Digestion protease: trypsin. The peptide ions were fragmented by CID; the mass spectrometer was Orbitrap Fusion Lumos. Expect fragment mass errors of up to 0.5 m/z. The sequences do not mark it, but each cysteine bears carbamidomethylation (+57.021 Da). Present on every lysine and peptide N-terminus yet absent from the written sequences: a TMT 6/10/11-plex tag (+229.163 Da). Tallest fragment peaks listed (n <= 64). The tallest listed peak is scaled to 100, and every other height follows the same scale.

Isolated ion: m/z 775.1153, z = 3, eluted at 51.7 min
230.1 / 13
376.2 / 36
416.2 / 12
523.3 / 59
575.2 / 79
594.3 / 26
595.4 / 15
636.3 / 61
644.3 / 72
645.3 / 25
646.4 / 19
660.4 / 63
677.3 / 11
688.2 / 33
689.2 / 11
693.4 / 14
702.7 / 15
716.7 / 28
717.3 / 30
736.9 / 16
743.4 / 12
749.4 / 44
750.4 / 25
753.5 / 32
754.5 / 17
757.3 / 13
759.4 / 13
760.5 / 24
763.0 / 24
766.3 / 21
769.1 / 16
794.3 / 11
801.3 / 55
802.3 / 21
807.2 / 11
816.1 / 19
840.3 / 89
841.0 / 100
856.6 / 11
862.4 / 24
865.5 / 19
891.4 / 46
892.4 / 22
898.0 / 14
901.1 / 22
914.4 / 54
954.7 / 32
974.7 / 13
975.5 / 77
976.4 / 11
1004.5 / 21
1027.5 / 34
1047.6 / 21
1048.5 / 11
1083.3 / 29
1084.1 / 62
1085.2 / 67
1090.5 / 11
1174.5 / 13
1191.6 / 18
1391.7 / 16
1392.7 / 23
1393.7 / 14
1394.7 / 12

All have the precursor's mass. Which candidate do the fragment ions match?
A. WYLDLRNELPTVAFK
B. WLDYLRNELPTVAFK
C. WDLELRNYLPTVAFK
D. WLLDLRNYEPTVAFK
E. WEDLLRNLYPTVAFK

The answer is B. How many b and y ions match? 19 for A, 22 for B, 17 for C, 16 for D and 14 for E.

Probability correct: 99%
Peak assignments:
mz,ion
376.2,y1
416.2,b1
523.3,y2
594.3,y3
644.3,b3
645.3,b3 13C
660.4,b8++
693.4,y4
702.7,y10++
717.3,b9++
759.4,y11++
769.1,precursor-H2O+++
816.1,b11++
841.0,y12++
856.6,b12-H2O++
865.5,b12++
891.4,y6
892.4,y6 13C
898.0,y13++
901.1,b13++
954.7,y14++
974.7,b14++
1004.5,y7